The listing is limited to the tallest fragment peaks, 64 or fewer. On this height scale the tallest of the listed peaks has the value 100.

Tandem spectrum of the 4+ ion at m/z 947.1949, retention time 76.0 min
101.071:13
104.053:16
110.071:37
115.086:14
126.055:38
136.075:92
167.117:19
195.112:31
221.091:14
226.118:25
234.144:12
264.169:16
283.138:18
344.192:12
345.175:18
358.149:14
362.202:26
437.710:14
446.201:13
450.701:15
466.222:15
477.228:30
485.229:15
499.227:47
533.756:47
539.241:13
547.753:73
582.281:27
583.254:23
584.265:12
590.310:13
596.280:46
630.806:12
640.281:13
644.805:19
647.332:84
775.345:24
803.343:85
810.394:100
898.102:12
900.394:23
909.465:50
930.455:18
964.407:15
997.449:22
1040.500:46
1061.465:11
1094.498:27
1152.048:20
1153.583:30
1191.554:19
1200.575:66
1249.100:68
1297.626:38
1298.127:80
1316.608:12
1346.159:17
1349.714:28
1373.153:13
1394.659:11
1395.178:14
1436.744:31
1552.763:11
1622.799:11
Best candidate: YGPQYGHPPPPPPPPEYGPHADSPVLMVYGLDQSK at M+1 0.90
Explained intensity: 84%; Protein: Heterogeneous nuclear ribonucleoprotein L (HNRNPL, P14866); Residues: 359-393; Species: Homo sapiens
Ions assigned: {"Q immonium": 101.071, "M immonium": 104.053, "H immonium": 110.071, "Y immonium": 136.075, "internal-PP-CO": 167.117, "internal-PP": 195.112, "b2": 221.091, "internal-PQ": 226.118, "y2": 234.144, "internal-GPQ": 283.138, "y3-H2O": 344.192, "y3-NH3": 345.175, "internal-YGH": 358.149, "y3": 362.202, "b4": 446.201, "b8++": 450.701, "y4": 477.228, "b9++": 499.227, "b10-NH3++": 539.241, "b10++": 547.753, "internal-PQYGH": 583.254, "internal-PPPEY": 584.265, "y5": 590.310, "b11++": 596.280, "b12++": 644.805, "y6": 647.332, "a7": 775.345, "b7": 803.343, "y7": 810.394, "b8": 900.394, "y8": 909.465, "b9": 997.449, "y9": 1040.500, "b10": 1094.498, "y21++": 1152.048, "y10": 1153.583, "b11": 1191.554, "y22++": 1200.575, "y23++": 1249.100, "y24++": 1297.626, "y24++ M+1": 1298.127, "b25++": 1316.608, "y25++": 1346.159, "y12": 1349.714, "b26++": 1373.153, "y13": 1436.744, "y15": 1622.799}

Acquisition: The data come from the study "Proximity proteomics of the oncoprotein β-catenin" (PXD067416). The sample derives from Homo sapiens. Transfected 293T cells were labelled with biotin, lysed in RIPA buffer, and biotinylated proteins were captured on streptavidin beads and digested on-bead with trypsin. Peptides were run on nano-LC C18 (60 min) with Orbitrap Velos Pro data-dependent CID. Sample conditions: strain: HEK293T; material: cells, streptavidin pull-down of biotinylated proteins; treatment: biotin; dose: 500 µM biotin; time: 3 h biotin labelling; medium: DMEM with 10% fetal bovine serum. The digesting enzyme was trypsin. Tandem mass spectra were obtained on LTQ Orbitrap Velos by means of HCD fragmentation.